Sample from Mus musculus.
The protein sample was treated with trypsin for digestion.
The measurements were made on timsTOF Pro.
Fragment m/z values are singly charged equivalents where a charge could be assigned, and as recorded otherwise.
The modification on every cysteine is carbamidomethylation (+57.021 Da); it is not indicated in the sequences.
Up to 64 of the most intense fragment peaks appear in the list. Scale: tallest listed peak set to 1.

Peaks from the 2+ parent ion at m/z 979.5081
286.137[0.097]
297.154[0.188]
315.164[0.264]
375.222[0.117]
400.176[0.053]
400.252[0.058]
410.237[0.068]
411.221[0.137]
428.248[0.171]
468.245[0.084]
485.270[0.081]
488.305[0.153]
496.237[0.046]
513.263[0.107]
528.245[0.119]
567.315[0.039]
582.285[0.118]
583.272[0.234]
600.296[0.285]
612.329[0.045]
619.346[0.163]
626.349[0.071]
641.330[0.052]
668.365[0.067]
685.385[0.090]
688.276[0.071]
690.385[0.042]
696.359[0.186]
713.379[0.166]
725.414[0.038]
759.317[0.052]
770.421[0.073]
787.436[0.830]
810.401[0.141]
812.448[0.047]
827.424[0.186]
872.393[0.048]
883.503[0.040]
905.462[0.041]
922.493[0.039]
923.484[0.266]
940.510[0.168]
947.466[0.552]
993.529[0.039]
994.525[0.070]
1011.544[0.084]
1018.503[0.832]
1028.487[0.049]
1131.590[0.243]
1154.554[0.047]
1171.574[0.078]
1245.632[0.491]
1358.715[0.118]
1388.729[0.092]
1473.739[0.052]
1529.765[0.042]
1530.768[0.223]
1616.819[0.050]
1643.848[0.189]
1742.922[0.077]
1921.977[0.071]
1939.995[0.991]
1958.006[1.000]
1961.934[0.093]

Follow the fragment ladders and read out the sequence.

The precursor is at m/z 979.5081, its charge is 2+, and its neutral mass is 1957.002 Da.

We read the y series from the C-terminus, starting from water plus a proton (19.018):
y? 375.222: +356.204 = an unresolved gap
y? 488.305: +113.083 = L/I
y? 619.346: +131.041 = M
y? 690.385: +71.039 = A
y? 787.436: +97.051 = P
y? 947.466: +160.030 = C(+57.02)
y? 1018.503: +71.037 = A
y? 1131.590: +113.087 = L/I
y? 1245.632: +114.042 = N
y? 1358.715: +113.083 = L/I
y? 1473.739: +115.024 = D
y? 1530.768: +57.029 = G
y? 1643.848: +113.080 = L/I
y? 1742.922: +99.074 = V
Mass difference, last y ion to MH+: 215.09 = a gap (could be N + T, or Q + S, in either order)

b series, read from the N-terminus, beginning at a proton (1.007):
b? 315.164: +314.157 = a gap (could be K + W, or Q + W, in either order)
b? 428.248: +113.084 = L/I
b? 485.270: +57.022 = G
b? 600.296: +115.026 = D
b? 713.379: +113.083 = L/I
b? 827.424: +114.045 = N
b? 940.510: +113.086 = L/I
b? 1011.544: +71.034 = A
b? 1171.574: +160.030 = C(+57.02)

These steps get as far as (215.09 Da)VLGDLNLACPAML(356.204 Da), leaving the gaps open. L stands for leucine or isoleucine, which have the same mass.

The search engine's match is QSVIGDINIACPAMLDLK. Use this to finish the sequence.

Gap 215.09 -> QS (215.091)
Gap 356.204 -> DLK (356.206)
Its calculated mass is 1957.001 Da, and the precursor gives 1957.002.

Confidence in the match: 99%
Annotation:
  286.137 int. IGD
  297.154 b(3)-H2O
  315.164 b(3)
  375.222 y(3)
  400.252 a(4)
  410.237 b(4)-H2O
  411.221 b(4)-NH3
  428.248 b(4)
  468.245 b(5)-NH3
  485.270 b(5)
  488.305 y(4)
  528.245 int. PAMLD
  582.285 b(6)-H2O
  583.272 b(6)-NH3
  600.296 b(6)
  619.346 y(5)
  641.330 int. PAMLDL
  685.385 a(7)
  690.385 y(6)
  696.359 b(7)-NH3
  713.379 b(7)
  787.436 y(7)
  810.401 b(8)-NH3
  827.424 b(8)
  922.493 b(9)-H2O
  923.484 b(9)-NH3
  940.510 b(9)
  947.466 y(8)
  993.529 b(10)-H2O
  994.525 b(10)-NH3
  1011.544 b(10)
  1018.503 y(9)
  1131.590 y(10)
  1154.554 b(11)-NH3
  1171.574 b(11)
  1245.632 y(11)
  1358.715 y(12)
  1473.739 y(13)
  1530.768 y(14)
  1643.848 y(15)
  1742.922 y(16)
  1958.006 p